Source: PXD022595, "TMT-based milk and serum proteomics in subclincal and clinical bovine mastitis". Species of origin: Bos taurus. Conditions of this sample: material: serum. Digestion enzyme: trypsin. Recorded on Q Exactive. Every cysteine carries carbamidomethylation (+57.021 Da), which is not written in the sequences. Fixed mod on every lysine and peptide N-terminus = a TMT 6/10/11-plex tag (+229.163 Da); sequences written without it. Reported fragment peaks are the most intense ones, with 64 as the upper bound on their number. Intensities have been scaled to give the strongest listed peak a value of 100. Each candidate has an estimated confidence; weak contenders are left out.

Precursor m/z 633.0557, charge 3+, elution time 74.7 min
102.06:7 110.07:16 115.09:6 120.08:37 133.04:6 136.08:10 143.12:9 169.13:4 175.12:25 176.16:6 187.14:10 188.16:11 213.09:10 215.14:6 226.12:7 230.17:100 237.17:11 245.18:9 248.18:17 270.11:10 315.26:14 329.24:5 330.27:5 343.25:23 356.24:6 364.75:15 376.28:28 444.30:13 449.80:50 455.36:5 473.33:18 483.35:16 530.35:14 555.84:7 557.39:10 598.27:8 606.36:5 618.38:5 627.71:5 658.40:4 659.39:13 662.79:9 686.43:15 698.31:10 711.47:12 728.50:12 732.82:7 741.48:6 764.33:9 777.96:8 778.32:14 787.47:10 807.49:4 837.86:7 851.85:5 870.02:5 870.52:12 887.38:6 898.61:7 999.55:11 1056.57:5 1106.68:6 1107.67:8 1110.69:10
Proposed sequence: ITIETPDGIPVKR, high, 99%
Modified residues: only the fixed ones
Formula: C80[13C]8H151N19[15N]2O24
Theoretical neutral mass: 1896.1450 Da
Intensity explained: 47%
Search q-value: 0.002
Taxon: Bos taurus
Observed mass: 1896.145 Da
Peptide ends: one end was not made by the enzyme
Fragment assignments:
102.06 immonium E
175.12 y1+
230.17 cleaved tag
270.11 PDG internal
315.26 a1+
343.25 b1+
356.24 y4-NH3++
364.75 y4++
444.30 b2+
449.80 y6++
555.84 y8++
557.39 b3+
686.43 b4+
711.47 y4-NH3+
728.50 y4+
777.96 y12++
787.47 b5+
898.61 y6+
999.55 b7+
1056.57 b8+
1110.69 y8+